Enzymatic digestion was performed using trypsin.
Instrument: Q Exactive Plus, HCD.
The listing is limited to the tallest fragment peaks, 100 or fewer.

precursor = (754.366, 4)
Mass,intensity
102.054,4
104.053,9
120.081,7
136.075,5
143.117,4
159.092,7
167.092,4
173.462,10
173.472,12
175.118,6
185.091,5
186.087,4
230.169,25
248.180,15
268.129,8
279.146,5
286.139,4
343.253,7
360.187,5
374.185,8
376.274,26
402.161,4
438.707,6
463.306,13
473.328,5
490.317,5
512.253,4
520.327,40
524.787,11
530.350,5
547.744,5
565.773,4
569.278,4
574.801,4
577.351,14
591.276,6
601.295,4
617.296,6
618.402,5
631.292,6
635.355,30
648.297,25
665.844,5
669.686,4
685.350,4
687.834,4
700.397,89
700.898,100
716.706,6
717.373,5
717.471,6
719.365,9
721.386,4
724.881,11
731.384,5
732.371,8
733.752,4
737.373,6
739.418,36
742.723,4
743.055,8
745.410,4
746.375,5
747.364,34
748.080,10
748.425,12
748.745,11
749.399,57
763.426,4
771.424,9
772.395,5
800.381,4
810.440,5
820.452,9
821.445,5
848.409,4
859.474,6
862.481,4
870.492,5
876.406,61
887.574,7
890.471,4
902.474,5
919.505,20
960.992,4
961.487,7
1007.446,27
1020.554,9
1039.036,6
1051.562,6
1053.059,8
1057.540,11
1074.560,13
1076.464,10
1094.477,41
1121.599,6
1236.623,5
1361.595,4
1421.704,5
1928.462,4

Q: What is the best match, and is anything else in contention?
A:
  [TMT6plex]-NSC[Carbamidomethyl]GVEMSPSTLTGQDTTGINDGSK[TMT6plex], 0.99

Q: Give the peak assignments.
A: 102.05 immonium E | 104.05 immonium M | 230.17 tag ion | 268.13 GVE-18 internal | 286.14 GVE internal | 376.27 y1 | 402.16 TGQD internal | 463.31 y2 | 520.33 y3 | 591.28 b3 | 635.36 y4 | 648.30 b4 | 719.37 a5 | 731.38 y5-18 | 732.37 y5-17 | 747.36 b5 | 749.40 y5 | 848.41 a6 | 862.48 y6 | 876.41 b6 | 902.47 y7-17 | 919.51 y7 | 960.99 y17^2 | 961.49 y17^2 M+1 | 1007.45 b7 | 1020.55 y8 | 1076.46 b8-18 | 1094.48 b8 | 1121.60 y9 | 1236.62 y10 | 1361.60 b11-18 | 1421.70 y12